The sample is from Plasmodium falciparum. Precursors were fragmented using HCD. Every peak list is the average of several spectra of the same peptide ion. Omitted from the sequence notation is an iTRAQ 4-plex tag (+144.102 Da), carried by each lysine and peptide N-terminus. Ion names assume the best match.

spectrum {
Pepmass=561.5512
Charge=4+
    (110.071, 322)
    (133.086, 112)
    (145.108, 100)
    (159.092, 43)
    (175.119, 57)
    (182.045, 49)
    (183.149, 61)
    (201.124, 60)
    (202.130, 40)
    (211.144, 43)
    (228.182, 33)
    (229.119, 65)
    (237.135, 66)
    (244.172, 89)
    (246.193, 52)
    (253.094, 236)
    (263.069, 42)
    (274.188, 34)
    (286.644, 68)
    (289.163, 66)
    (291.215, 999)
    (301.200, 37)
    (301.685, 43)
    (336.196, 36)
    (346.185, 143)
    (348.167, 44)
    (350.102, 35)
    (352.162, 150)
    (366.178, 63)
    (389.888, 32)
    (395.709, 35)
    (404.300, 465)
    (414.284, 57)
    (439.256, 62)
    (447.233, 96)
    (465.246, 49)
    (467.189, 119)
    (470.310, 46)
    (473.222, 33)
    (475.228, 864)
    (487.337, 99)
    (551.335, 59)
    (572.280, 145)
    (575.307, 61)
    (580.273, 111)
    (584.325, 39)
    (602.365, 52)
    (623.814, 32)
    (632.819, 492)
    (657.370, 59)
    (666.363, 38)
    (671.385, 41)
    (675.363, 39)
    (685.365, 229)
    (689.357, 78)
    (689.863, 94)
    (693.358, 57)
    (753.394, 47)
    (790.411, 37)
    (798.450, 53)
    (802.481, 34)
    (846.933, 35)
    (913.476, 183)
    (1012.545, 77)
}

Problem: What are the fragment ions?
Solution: y1 +K = 291.215, y2 +I = 404.300, y3 +M(ox) = 551.335, y4 +D = 666.363, y5 +S = 753.394, b1 +G = 202.130, b2 +S = 289.163, b3 +G = 346.185, b4 +E = 475.228, b5 +P = 572.280, b6 +L = 685.365, b7 +I = 798.450, b8 +D = 913.476, b9 +V = 1012.545, b10++ +H = 575.307, b11++ +D = 632.819, b12++ +L = 689.357, b15++ +ISD = 846.933, y1-NH3 = 274.188, y3-CH4SO = 487.337, y4-CH4SO = 602.365, y6-CH4SO = 802.481, b11-H2O++ = 623.814, a4 = 447.233, a6 = 657.370, internal PL-CO = 183.149, internal IS = 201.124, internal PL = 211.144, internal ID = 229.119, internal VH = 237.135, internal HD = 253.094, internal DM(ox) = 263.069, internal SDM(ox) = 350.102, internal DVH = 352.162, internal HDL = 366.178, internal PLID = 439.256, internal IDVH = 465.246, internal DVHD = 467.189, immonium H = 110.071, tag ion = 145.108, b12++ isotope = 689.863

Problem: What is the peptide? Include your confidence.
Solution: GSGEPLIDVHDLISDM(ox)IK
Conf.: confident
Alternative assignments: -

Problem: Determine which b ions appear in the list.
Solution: b1, b2, b3, b4, b5, b6, b7, b8, b9, b10, b11, b12 and b15.